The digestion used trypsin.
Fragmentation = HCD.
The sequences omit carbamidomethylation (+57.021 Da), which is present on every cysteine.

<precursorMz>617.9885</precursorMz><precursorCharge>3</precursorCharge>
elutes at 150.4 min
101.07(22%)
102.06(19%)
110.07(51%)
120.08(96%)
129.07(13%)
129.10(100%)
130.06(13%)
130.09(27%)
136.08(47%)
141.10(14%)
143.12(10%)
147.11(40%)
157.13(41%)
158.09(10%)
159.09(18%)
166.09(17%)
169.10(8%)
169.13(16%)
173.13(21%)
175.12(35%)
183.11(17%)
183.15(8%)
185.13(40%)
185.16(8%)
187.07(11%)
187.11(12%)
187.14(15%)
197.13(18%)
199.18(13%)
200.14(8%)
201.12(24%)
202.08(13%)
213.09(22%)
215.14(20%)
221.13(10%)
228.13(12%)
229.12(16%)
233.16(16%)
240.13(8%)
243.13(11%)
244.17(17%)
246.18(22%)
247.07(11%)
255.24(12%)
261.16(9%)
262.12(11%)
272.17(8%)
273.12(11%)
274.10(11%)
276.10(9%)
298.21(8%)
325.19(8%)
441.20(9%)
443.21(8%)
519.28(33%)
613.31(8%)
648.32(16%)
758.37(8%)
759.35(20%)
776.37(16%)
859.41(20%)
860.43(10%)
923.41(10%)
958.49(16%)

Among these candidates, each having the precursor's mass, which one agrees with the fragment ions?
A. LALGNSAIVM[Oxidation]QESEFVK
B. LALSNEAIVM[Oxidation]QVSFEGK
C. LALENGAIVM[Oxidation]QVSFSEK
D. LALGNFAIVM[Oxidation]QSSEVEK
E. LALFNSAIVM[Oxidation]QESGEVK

E - LALFNSAIVM[Oxidation]QESGEVK.

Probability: 99%
Matched peaks: 129.10: y_1-H2O+ | 120.08: imm. F | 157.13: a_2+ | 147.11: y_1+ | 185.13: b_2+ | 519.28: y_5+ | 130.09: y_1-NH3+ | 246.18: y_2+ | 101.07: imm. Q | 859.41: y_8-CH4SO+ | 759.35: y_7-NH3+ | 102.06: imm. E | 648.32: y_6+ | 776.37: y_7+ | 958.49: y_9-CH4SO+ | 274.10: ESG internal | 273.12: NSA internal | 923.41: y_8+ | 758.37: y_7-H2O+ | 298.21: b_3+